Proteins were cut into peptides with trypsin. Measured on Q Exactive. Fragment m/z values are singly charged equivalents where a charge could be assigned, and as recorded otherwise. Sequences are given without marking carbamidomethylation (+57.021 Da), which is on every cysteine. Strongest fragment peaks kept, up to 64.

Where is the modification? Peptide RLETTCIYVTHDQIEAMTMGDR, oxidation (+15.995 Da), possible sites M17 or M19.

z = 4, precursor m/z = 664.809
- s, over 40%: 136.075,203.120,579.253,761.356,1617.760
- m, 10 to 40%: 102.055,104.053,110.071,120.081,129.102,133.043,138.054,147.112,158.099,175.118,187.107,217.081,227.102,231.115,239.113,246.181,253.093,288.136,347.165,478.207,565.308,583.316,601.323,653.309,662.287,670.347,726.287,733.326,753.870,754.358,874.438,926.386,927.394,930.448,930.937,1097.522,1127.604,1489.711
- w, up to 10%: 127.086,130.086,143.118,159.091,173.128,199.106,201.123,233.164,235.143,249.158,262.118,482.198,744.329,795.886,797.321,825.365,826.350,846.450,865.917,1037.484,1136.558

RLETTCIYVTHDQIEAM[+15.9949]TMGDR, with M17 as the site. The ion evidence from y(4) at 478.207 and y(5) at 579.253 matches a modified M17 and not a modification on M19.

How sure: almost certain
Fragment matches:
immonium E	102.06
immonium M	104.05
immonium H	110.07
b(2)-NH3 2+	127.09
immonium C(cam)	133.04
immonium Y	136.08
internal VT-CO	173.13
y(1)	175.12
internal VT	201.12
internal TH	239.11
internal HD	253.09
y(3)	347.17
y(4)	478.21
internal THDQ	482.20
y(5)	579.25
b(5)-H2O	583.32
b(5)	601.32
y(6)-CH4SO	662.29
y(6)	726.29
y(7)-CH4SO	733.33
b(6)-NH3	744.33
b(6)	761.36
y(7)	797.32
a(7)	846.45
b(14) 2+	865.92
b(7)	874.44
b(15) 2+	930.45
b(9)	1136.56
b(12)	1489.71
b(13)	1617.76